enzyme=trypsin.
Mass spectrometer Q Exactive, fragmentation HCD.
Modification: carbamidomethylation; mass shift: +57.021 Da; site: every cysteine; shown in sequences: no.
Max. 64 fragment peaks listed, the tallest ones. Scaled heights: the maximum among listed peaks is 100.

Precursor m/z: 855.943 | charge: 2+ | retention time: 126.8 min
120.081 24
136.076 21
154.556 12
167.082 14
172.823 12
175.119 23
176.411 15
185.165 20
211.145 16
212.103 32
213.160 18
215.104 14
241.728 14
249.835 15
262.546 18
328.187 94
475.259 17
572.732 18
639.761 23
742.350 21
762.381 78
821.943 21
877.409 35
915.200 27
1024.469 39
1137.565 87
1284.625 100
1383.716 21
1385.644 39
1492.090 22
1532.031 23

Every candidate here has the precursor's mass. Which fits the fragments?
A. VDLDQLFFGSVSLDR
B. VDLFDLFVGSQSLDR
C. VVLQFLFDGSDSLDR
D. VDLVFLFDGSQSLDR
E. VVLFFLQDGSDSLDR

D; VDLVFLFDGSQSLDR.

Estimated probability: 99%
Peak annotations: 175.119 -> y1; 762.381 -> y7; 877.409 -> y8; 1024.469 -> y9; 1137.565 -> y10; 1284.625 -> y11; 1383.716 -> y12; 215.104 -> b2; 328.187 -> b3; 185.165 -> int(LV-CO); 213.160 -> int(LV); 475.259 -> int(DLVF); 120.081 -> imm. F